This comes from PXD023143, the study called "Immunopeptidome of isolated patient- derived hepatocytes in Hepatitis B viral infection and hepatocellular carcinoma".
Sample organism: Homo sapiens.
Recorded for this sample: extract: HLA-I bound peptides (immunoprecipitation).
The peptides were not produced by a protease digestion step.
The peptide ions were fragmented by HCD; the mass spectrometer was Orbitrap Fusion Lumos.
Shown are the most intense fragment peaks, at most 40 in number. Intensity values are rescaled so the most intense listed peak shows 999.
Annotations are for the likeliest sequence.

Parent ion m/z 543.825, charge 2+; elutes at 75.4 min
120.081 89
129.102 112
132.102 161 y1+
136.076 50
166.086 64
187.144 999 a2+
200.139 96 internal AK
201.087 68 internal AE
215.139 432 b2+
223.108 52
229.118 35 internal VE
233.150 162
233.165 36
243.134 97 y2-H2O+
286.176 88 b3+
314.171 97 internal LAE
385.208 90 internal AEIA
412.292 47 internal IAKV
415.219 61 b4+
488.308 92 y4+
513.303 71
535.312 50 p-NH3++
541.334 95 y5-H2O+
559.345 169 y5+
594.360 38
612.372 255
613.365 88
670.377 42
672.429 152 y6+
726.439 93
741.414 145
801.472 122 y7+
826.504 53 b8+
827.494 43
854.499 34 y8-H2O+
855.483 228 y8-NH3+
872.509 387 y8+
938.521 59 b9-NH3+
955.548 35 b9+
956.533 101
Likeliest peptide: TLAEIAKVEL
Confidence in the match: near certain, 99%
Elemental formula: C49H87N11O16 | Theoretical neutral mass: 1085.6332 Da | Intensity explained: 72% | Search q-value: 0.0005 | From protein: Non-POU domain-containing octamer-binding protein (NONO, Q15233) | Taxon: Homo sapiens | Measured neutral mass: 1085.635 Da | Order not fixed by the main ion series: T1-L2, K7-V8